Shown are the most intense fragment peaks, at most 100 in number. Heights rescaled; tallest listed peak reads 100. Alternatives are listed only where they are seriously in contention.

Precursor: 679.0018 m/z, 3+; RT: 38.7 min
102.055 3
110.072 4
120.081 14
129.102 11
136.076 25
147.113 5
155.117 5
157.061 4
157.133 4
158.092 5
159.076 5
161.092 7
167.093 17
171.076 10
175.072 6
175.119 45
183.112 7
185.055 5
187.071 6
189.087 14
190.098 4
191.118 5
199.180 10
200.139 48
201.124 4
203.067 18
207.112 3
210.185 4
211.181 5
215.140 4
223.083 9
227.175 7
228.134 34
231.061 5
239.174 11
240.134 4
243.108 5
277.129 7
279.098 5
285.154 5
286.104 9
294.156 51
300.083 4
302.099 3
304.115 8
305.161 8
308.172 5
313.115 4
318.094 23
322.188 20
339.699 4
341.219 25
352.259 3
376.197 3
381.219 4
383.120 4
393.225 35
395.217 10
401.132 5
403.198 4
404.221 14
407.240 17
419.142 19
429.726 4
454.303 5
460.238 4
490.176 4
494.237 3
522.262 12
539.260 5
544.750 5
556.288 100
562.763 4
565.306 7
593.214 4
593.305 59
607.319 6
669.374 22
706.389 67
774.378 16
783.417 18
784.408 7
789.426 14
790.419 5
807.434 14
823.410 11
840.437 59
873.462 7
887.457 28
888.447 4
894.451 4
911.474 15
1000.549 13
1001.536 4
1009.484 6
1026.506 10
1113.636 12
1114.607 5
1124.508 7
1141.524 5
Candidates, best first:
#1 VH[Carbamidomethyl]LDAITSDDAGNIYAFR: 0.35
#2 [Carbamidomethyl]-VHLDAITSDDAGNIYAFR: 0.35
Positional isomers that this scan does not fully resolve.
Neutral mass: 2033.984 Da
Labelled peaks (best match): 110.072 is H immonium | 120.081 is F immonium | 136.076 is Y immonium | 158.092 is y1-NH3 | 159.076 is internal DA-CO | 161.092 is internal TS-CO | 171.076 is internal TS-H2O | 175.072 is internal SD-CO | 175.119 is y1 | 185.055 is internal SD-H2O | 187.071 is internal DA | 189.087 is internal TS | 200.139 is internal NI-CO | 203.067 is internal SD | 215.140 is internal IT | 228.134 is internal NI | 231.061 is internal DD | 243.108 is internal AGN | 285.154 is internal GNI | 286.104 is internal TSD-H2O | 294.156 is b2 | 300.083 is internal SDD-H2O | 302.099 is internal DDA | 304.115 is internal TSD | 305.161 is y2-NH3 | 308.172 is internal H[Carbamidomethyl]L | 318.094 is internal SDD | 322.188 is y2 | 376.197 is y3-NH3 | 393.225 is y3 | 395.217 is b7-H2O²⁺ | 404.221 is b7²⁺ | 407.240 is b3 | 419.142 is internal TSDD | 494.237 is internal H[Carbamidomethyl]LDA | 522.262 is b4 | 539.260 is y4-NH3 | 556.288 is y4 | 562.763 is b10²⁺ | 565.306 is a5 | 593.305 is b5 | 669.374 is y5 | 706.389 is b6 | 783.417 is y6 | 789.426 is b7-H2O | 807.434 is b7 | 823.410 is y7-NH3 | 840.437 is y7 | 911.474 is y8 | 1009.484 is b9 | 1026.506 is y9 | 1124.508 is b10 | 1141.524 is y10

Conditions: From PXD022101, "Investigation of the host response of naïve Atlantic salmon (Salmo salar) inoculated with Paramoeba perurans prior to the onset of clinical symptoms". Source species: Salmo salar. Conditions of this sample: material: blood serum. The proteins underwent trypsin digestion. Run on Q Exactive, fragmented with HCD.